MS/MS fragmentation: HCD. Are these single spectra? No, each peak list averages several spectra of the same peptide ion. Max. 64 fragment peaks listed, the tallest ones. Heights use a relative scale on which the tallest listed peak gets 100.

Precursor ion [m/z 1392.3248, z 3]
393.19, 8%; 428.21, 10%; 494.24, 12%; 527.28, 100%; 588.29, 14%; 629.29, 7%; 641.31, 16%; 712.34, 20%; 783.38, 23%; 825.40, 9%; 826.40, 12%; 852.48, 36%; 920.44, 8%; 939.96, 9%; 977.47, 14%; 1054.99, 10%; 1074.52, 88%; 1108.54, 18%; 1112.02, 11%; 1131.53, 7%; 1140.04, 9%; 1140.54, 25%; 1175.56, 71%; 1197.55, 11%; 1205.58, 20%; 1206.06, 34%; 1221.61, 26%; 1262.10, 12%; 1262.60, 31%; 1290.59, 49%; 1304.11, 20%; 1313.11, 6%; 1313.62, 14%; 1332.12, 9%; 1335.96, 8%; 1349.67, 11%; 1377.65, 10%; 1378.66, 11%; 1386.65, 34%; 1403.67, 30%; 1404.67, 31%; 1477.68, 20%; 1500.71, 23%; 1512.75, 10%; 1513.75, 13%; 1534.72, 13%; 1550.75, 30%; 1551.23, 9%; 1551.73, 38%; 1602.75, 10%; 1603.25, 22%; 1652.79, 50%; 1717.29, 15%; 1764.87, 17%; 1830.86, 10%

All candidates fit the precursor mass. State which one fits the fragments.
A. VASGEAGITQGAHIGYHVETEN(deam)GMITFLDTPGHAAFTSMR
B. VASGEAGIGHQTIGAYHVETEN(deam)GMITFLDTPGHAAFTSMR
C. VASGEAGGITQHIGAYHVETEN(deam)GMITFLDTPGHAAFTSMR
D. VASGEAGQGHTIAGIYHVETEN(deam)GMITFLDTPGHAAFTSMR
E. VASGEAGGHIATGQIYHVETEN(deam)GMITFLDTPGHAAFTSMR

C: VASGEAGGITQHIGAYHVETEN(deam)GMITFLDTPGHAAFTSMR.

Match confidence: secure
Fragment ions:
y3: 393.19
y4: 494.24
y11^2: 588.29
b8: 629.29
y5: 641.31
y6: 712.34
y7: 783.38
b17^2: 825.40
y15^2: 826.40
y8: 920.44
y17-17^2: 939.96
y9: 977.47
y10: 1074.52
b12: 1108.54
b22^2: 1112.02
b23-18^2: 1131.53
b23^2: 1140.54
y11: 1175.56
b24-17^2: 1197.55
b24^2: 1206.06
b13: 1221.61
b25^2: 1262.60
y12: 1290.59
b26-18^2: 1304.11
b26^2: 1313.11
b26^2+i: 1313.62
y24^2: 1332.12
b15: 1349.67
b27-18^2: 1377.65
b27^2: 1386.65
y13: 1403.67
y13+i: 1404.67
y27^2: 1477.68
b29^2: 1500.71
b16: 1512.75
b16+i: 1513.75
y14: 1550.75
b30^2: 1551.23
y14+i: 1551.73
y29^2: 1602.75
y29^2+i: 1603.25
y31^2: 1717.29
y16: 1764.87
y34^2: 1830.86